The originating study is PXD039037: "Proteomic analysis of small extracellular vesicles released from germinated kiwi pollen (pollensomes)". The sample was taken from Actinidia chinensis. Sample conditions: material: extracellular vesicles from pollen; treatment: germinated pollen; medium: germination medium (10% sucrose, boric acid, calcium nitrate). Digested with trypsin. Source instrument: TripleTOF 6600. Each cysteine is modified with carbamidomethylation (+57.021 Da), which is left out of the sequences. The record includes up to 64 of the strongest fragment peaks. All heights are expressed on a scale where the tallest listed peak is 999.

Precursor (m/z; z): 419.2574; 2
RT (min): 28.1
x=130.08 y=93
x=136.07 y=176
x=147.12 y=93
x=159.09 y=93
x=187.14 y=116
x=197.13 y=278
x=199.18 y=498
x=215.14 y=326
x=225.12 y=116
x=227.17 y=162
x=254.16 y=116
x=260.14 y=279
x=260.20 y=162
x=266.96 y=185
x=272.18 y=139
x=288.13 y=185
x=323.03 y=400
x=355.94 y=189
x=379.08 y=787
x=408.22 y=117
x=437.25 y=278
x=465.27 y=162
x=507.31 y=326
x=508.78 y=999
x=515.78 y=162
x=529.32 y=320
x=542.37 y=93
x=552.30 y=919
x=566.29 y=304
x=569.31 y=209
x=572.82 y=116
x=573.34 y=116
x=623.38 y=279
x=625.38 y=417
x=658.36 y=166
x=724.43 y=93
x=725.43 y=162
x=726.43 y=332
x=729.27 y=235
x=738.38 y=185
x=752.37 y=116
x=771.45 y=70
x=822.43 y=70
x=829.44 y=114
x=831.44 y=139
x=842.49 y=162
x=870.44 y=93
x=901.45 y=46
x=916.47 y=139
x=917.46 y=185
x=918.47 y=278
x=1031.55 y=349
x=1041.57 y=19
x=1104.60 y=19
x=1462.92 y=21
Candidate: ITYSLIK - 80%; else anything else - 20%
Neutral mass: 836.500 Da
Fragment annotation:
x=130.08 y=93 <unassigned>
x=136.07 y=176 <immonium Y>
x=147.12 y=93 <unassigned>
x=159.09 y=93 <unassigned>
x=187.14 y=116 <a2>
x=197.13 y=278 <b2-H2O>
x=199.18 y=498 <unassigned>
x=215.14 y=326 <b2>
x=225.12 y=116 <unassigned>
x=227.17 y=162 <unassigned>
x=254.16 y=116 <unassigned>
x=260.14 y=279 <unassigned>
x=260.20 y=162 <y2>
x=266.96 y=185 <unassigned>
x=272.18 y=139 <unassigned>
x=288.13 y=185 <unassigned>
x=323.03 y=400 <unassigned>
x=355.94 y=189 <unassigned>
x=379.08 y=787 <unassigned>
x=408.22 y=117 <unassigned>
x=437.25 y=278 <unassigned>
x=465.27 y=162 <unassigned>
x=507.31 y=326 <unassigned>
x=508.78 y=999 <unassigned>
x=515.78 y=162 <unassigned>
x=529.32 y=320 <unassigned>
x=542.37 y=93 <unassigned>
x=552.30 y=919 <unassigned>
x=566.29 y=304 <unassigned>
x=569.31 y=209 <unassigned>
x=572.82 y=116 <unassigned>
x=573.34 y=116 <unassigned>
x=623.38 y=279 <y5>
x=625.38 y=417 <unassigned>
x=658.36 y=166 <unassigned>
x=724.43 y=93 <y6>
x=725.43 y=162 <unassigned>
x=726.43 y=332 <unassigned>
x=729.27 y=235 <unassigned>
x=738.38 y=185 <unassigned>
x=752.37 y=116 <unassigned>
x=771.45 y=70 <unassigned>
x=822.43 y=70 <unassigned>
x=829.44 y=114 <unassigned>
x=831.44 y=139 <unassigned>
x=842.49 y=162 <unassigned>
x=870.44 y=93 <unassigned>
x=901.45 y=46 <unassigned>
x=916.47 y=139 <unassigned>
x=917.46 y=185 <unassigned>
x=918.47 y=278 <unassigned>
x=1031.55 y=349 <unassigned>
x=1041.57 y=19 <unassigned>
x=1104.60 y=19 <unassigned>
x=1462.92 y=21 <unassigned>